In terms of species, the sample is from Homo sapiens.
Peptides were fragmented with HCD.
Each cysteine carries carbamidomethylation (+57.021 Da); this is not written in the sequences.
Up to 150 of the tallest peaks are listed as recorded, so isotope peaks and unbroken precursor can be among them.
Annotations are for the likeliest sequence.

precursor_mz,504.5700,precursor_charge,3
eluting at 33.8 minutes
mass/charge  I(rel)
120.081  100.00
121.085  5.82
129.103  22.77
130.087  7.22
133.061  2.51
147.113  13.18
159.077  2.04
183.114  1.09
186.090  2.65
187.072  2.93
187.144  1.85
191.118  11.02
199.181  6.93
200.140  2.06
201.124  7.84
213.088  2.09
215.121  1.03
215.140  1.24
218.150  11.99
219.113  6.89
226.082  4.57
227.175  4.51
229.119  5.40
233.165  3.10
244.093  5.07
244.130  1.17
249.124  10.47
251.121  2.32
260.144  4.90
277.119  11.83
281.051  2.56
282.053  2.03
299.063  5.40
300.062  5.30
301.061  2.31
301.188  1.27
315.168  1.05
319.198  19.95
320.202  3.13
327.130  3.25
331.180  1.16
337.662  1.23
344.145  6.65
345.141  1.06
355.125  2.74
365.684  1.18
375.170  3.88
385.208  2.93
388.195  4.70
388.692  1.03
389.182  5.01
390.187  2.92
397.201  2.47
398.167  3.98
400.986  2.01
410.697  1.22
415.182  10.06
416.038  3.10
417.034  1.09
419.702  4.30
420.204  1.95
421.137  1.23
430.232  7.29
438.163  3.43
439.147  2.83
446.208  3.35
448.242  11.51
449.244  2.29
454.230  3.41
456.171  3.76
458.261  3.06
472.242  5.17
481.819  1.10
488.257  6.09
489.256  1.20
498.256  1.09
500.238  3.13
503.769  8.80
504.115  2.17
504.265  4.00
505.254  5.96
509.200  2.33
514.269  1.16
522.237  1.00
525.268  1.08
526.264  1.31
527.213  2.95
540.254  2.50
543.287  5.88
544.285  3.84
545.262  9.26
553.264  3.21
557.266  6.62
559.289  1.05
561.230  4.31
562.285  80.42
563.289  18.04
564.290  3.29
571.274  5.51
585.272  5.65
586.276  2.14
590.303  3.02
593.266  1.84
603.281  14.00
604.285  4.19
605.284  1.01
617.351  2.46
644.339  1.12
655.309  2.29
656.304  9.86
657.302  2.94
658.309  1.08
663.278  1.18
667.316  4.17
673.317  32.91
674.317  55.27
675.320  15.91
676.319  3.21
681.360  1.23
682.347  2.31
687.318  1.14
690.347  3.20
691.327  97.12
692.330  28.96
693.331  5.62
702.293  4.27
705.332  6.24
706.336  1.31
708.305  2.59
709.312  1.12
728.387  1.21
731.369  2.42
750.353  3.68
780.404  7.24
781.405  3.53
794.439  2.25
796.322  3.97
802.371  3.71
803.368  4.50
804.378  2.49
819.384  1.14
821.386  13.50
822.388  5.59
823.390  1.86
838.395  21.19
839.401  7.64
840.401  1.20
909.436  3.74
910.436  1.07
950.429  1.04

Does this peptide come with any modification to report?
No modifications to list.

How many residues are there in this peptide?
It contains 13 residues.

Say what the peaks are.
{"147.113": "y1", "218.150": "y2", "319.198": "y3", "448.242": "y4", "562.285": "y5", "691.327": "y6", "838.395": "y7", "419.702": "y7^2", "909.436": "y8", "260.144": "b2", "375.170": "b3", "488.257": "b4", "603.281": "b5", "674.317": "b6", "337.662": "b6^2", "821.386": "b7", "950.429": "b8", "129.103": "y1-H2O", "130.087": "y1-NH3", "200.140": "y2-H2O", "201.124": "y2-NH3", "301.188": "y3-H2O", "430.232": "y4-H2O", "545.262": "y5-NH3", "673.317": "y6-H2O", "410.697": "y7-H2O^2", "585.272": "b5-H2O", "656.304": "b6-H2O", "159.077": "int DA-CO", "187.072": "int DA", "191.118": "int AF-CO", "219.113": "int AF", "226.082": "int EN-H2O", "229.119": "int DL", "244.093": "int EN", "244.130": "int KD", "249.124": "int FE-CO", "277.119": "int FE", "327.130": "int NET-H2O", "344.145": "int DLD", "345.141": "int NET", "415.182": "int DLDA", "472.242": "int KDLD", "120.081": "immonium F", "121.085": "immonium F+i", "320.202": "y3+i", "420.204": "y7^2+i", "449.244": "y4+i", "489.256": "b4+i", "563.289": "y5+i", "564.290": "y5+2i", "586.276": "b5-H2O+i", "604.285": "b5+i", "605.284": "b5+2i", "657.302": "b6-H2O+i", "658.309": "b6-H2O+2i", "675.320": "b6+i", "676.319": "b6+2i", "692.330": "y6+i", "693.331": "y6+2i", "822.388": "b7+i", "823.390": "b7+2i", "839.401": "y7+i", "840.401": "y7+2i", "910.436": "y8+i"}

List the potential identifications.
* MKDLDAFENETAK 90%

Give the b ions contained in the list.
b2, b3, b4, b5, b6, b7 and b8.

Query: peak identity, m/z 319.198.
Peak m/z 319.198 -> y3: the last 3 residues (TAK), charge 1+.

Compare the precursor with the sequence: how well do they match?
Calculated m/z: 504.5731; error: -6.1 ppm.